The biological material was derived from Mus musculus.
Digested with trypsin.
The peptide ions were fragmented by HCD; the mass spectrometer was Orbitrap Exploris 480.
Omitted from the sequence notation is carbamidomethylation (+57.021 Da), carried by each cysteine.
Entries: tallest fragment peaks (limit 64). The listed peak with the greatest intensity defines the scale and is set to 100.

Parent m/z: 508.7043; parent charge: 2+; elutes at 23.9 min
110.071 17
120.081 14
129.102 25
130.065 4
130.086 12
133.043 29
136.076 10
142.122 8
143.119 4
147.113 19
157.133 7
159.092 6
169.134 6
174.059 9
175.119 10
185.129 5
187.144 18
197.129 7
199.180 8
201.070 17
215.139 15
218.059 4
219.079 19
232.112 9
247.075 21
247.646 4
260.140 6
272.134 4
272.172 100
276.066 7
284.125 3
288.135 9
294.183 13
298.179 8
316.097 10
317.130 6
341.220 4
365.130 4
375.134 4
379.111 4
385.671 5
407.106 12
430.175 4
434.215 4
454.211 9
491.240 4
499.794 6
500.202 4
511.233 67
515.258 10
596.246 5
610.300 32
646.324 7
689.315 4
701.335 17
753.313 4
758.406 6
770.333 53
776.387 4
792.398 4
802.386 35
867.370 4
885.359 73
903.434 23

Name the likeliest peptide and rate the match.
MDCVGCFK
P(correct): 0.99

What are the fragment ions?
885.359  y(7)
511.233  y(4)
770.333  y(6)
610.300  y(5)
133.043  Imm-C(cam)
129.102  y(1)-H2O
247.075  b(2)
219.079  a(2)
147.113  y(1)
120.081  Imm-F
294.183  y(2)
130.086  y(1)-NH3
407.106  b(3)
454.211  y(3)
276.066  int. DC
317.130  int. CVG
385.671  y(6)++
379.111  a(3)
218.059  int. GC
753.313  y(6)-NH3
365.130  int. GCF
375.134  int. DCV

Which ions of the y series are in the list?
y1, y2, y3, y4, y5, y6 and y7.

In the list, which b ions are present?
b2 and b3.